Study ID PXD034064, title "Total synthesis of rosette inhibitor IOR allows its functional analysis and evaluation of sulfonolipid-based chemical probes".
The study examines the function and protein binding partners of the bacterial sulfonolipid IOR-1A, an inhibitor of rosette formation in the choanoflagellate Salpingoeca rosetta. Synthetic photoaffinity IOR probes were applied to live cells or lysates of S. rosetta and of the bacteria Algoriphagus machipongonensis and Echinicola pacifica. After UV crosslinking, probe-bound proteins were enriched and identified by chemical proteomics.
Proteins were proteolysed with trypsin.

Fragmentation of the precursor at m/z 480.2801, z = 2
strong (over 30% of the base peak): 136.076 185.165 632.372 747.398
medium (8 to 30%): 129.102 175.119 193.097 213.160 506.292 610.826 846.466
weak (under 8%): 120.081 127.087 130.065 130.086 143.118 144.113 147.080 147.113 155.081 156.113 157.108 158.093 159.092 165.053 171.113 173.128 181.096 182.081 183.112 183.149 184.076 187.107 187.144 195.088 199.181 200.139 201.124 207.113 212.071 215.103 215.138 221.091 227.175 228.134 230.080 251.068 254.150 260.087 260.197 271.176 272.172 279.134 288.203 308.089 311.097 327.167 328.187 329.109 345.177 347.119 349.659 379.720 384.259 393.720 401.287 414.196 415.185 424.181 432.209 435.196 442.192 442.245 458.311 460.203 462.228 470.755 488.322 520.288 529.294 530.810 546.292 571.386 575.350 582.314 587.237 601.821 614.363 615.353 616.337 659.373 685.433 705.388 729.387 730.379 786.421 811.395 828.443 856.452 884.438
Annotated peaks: 175.119 (y1 +R), 288.203 (y2 +I), 401.287 (y3 +L), 488.322 (y4 +S), 575.350 (y5 +S), 632.372 (y6 +G), 747.398 (y7 +D), 846.466 (y8 +V), 213.160 (b2 +LV), 328.187 (b3 +D), 157.108 (y1-18), 158.093 (y1-17), 271.176 (y2-17), 384.259 (y3-17), 614.363 (y6-18), 729.387 (y7-18), 730.379 (y7-17), 185.165 (a2), 173.128 (int(SL-28)), 183.112 (int(SL-18)), 187.107 (int(VD-28)), 199.181 (int(LI-28)), 201.124 (int(SL)), 215.103 (int(VD)), 227.175 (int(LI)), 260.087 (int(DGS)), 345.177 (int(GSSL)), 347.119 (int(DGSS))
Candidates:
1) LVDGSSLIR	very strong
Modifications: none; Molecular formula: C41H74N12O14; Theoretical neutral mass: 958.5447 Da; Error: +0.9 ppm; Share of listed intensity explained: 56%; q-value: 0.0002; Source protein: Acetyl-CoA carboxylase (PTSG_03035, F2U425); Order taken from the database: none